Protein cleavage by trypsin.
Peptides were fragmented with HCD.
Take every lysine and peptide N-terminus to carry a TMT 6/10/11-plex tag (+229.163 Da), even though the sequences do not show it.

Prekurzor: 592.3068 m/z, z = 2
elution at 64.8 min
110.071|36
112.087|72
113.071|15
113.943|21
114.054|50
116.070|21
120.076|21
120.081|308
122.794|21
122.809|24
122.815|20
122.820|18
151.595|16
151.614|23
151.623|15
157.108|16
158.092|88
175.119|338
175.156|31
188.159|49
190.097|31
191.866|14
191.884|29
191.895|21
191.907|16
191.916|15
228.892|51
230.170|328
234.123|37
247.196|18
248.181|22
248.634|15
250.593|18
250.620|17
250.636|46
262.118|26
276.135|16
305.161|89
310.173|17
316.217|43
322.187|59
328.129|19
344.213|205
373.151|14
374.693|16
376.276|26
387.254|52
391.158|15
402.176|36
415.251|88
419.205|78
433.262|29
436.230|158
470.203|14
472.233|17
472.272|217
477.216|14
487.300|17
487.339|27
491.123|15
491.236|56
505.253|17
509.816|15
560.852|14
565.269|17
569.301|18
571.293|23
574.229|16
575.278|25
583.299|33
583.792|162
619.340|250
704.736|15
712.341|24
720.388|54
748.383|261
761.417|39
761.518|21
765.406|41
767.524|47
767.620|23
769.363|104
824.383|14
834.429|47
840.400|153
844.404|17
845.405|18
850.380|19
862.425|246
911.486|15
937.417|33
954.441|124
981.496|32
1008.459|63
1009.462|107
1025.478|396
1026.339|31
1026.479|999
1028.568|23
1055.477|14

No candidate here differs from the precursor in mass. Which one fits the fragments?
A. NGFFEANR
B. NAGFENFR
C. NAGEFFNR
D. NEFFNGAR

Choice B, NAGFENFR. Matched b and y ions: 3 for A, 13 for B, 10 for C and 3 for D.

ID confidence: 0.99
Explained peaks:
| m/z | ion |
|---|---|
| 112.09 | immonium R-NH3 |
| 120.08 | immonium F |
| 157.11 | y1-H2O |
| 158.09 | y1-NH3 |
| 175.12 | y1 |
| 230.17 | intact tag |
| 234.12 | internal-NF-CO |
| 262.12 | internal-NF |
| 276.14 | internal-AGF |
| 305.16 | y2-NH3 |
| 316.22 | a1 |
| 322.19 | y2 |
| 344.21 | b1 |
| 373.15 | internal-FEN-H2O |
| 387.25 | a2 |
| 391.16 | internal-FEN |
| 415.25 | b2 |
| 419.21 | y3-NH3 |
| 436.23 | y3 |
| 472.27 | b3 |
| 565.27 | y4 |
| 583.30 | precursor-H2O++ |
| 583.79 | precursor-NH3++ |
| 619.34 | b4 |
| 712.34 | y5 |
| 720.39 | a5 |
| 748.38 | b5 |
| 769.36 | y6 |
| 834.43 | a6 |
| 840.40 | y7 |
| 845.41 | b6-NH3 |
| 862.43 | b6 |